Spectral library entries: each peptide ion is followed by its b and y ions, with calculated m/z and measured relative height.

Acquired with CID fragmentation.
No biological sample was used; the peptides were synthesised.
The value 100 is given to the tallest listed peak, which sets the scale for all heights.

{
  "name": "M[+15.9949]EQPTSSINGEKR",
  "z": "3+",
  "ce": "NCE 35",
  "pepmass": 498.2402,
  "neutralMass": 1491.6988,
  "x": [152.111, 175.119, 245.143, 277.085, 302.164, 303.214, 358.706, 402.222, 405.144, 432.257, 445.738, 489.278, 496.262, 502.197, 544.788, 603.244, 603.321, 608.818, 673.339, 690.276, 716.405, 777.308, 803.437, 890.392, 890.469, 991.517, 1004.435, 1061.457, 1088.569, 1190.499],
  "RelativeIntensity": [1, 1, 1, 13, 3, 9, 2, 5, 25, 1, 6, 7, 1, 1, 100, 9, 9, 21, 11, 1, 1, 2, 1, 2, 2, 1, 1, 1, 1, 1],
  "ion": ["y2++", "y1", "y4++", "b2", "y5++", "y2", "y6++", "y7++", "b3", "y3", "y8++", "y4", "y9++", "b4", "y10++", "b5", "y5", "y11++", "y12++", "b6", "y6", "b7", "y7", "b8", "y8", "y9", "b9", "b10", "y10", "b11"]
}

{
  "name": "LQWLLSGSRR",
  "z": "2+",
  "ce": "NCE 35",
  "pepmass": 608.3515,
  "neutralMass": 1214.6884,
  "x": [175.119, 242.150, 281.656, 331.220, 338.198, 394.741, 418.252, 428.229, 475.274, 487.780, 521.296, 541.313, 551.809, 562.306, 654.397, 675.390, 741.429, 788.474, 798.451, 885.483, 974.553, 1041.584, 1102.612],
  "RelativeIntensity": [21, 80, 4, 5, 5, 16, 4, 99, 25, 100, 7, 50, 52, 52, 18, 44, 9, 25, 4, 7, 38, 76, 2],
  "ion": ["y1", "b2", "y5++", "y2", "y6++", "y7++", "y3", "b3", "y4", "y8++", "b9++", "b4", "y9++", "y5", "b5", "y6", "b6", "y7", "b7", "b8", "y8", "b9", "y9"]
}

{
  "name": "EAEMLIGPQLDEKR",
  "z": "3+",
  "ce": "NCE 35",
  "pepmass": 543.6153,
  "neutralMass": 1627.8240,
  "x": [175.119, 201.087, 274.145, 303.214, 330.130, 330.687, 394.717, 443.243, 461.170, 471.754, 528.296, 547.283, 574.254, 584.838, 650.358, 660.367, 687.338, 714.879, 744.360, 750.398, 788.426, 841.412, 885.479, 1326.625],
  "RelativeIntensity": [1, 1, 1, 1, 1, 1, 1, 19, 1, 100, 48, 1, 1, 24, 5, 1, 2, 6, 1, 1, 1, 1, 1, 1],
  "ion": ["y1", "b2", "y4++", "y2", "b3", "y5++", "y6++", "y7++", "b4", "y8++", "y9++", "y4", "b5", "y10++", "y11++", "y5", "b6", "y12++", "b7", "y13++", "y6", "b8", "y7", "b12"]
}

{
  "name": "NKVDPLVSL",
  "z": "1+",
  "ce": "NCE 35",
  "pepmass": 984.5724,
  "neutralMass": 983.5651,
  "x": [318.202, 342.214, 431.286, 457.241, 528.339, 554.293, 643.366, 667.377, 742.435, 766.446, 853.478, 870.529],
  "RelativeIntensity": [1, 2, 1, 18, 39, 3, 6, 16, 2, 100, 36, 3],
  "ion": ["y3", "b3", "y4", "b4", "y5", "b5", "y6", "b6", "y7", "b7", "b8", "y8"]
}

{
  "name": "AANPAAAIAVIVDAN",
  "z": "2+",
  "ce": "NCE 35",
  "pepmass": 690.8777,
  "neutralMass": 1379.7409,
  "x": [204.098, 257.124, 319.125, 354.177, 418.193, 425.214, 496.251, 531.277, 567.289, 630.346, 680.373, 701.383, 751.410, 814.467, 850.478, 885.504, 956.541, 963.562, 1027.578, 1062.631, 1124.631, 1177.658, 1248.695],
  "RelativeIntensity": [1, 1, 8, 1, 23, 3, 15, 94, 25, 29, 70, 61, 28, 40, 100, 22, 5, 32, 1, 19, 4, 2, 6],
  "ion": ["y2", "b3", "y3", "b4", "y4", "b5", "b6", "y5", "b7", "y6", "b8", "y7", "b9", "y8", "b10", "y9", "y10", "b11", "y11", "b12", "y12", "b13", "b14"]
}

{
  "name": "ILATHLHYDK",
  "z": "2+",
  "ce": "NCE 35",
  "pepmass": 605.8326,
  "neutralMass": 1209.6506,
  "x": [227.175, 262.140, 298.213, 325.205, 338.177, 393.735, 399.260, 406.706, 425.203, 457.230, 475.266, 492.749, 532.780, 536.319, 549.291, 562.262, 649.403, 675.346, 786.462, 812.405, 913.453, 949.525, 984.490, 1064.552, 1097.574],
  "RelativeIntensity": [15, 15, 6, 1, 1, 3, 5, 7, 31, 12, 6, 100, 27, 17, 67, 45, 24, 24, 37, 35, 34, 24, 87, 36, 4],
  "ion": ["b2", "y2", "b3", "b6++", "y5++", "b7++", "b4", "y6++", "y3", "y7++", "b8++", "y8++", "b9++", "b5", "y9++", "y4", "b6", "y5", "b7", "y6", "y7", "b8", "y8", "b9", "y9"]
}

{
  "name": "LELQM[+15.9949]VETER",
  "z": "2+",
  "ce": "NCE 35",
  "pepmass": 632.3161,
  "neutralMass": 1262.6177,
  "x": [243.134, 304.162, 317.164, 356.218, 405.209, 454.711, 484.277, 511.253, 534.252, 575.774, 633.320, 730.380, 780.356, 859.423, 908.414, 960.471, 1021.498, 1089.513, 1150.541],
  "RelativeIntensity": [28, 6, 1, 9, 35, 7, 8, 100, 41, 4, 1, 13, 61, 15, 40, 3, 40, 4, 2],
  "ion": ["b2", "y2", "y5++", "b3", "y3", "y7++", "b4", "y8++", "y4", "y9++", "y5", "b6", "y6", "b7", "y7", "b8", "y8", "b9", "y9"]
}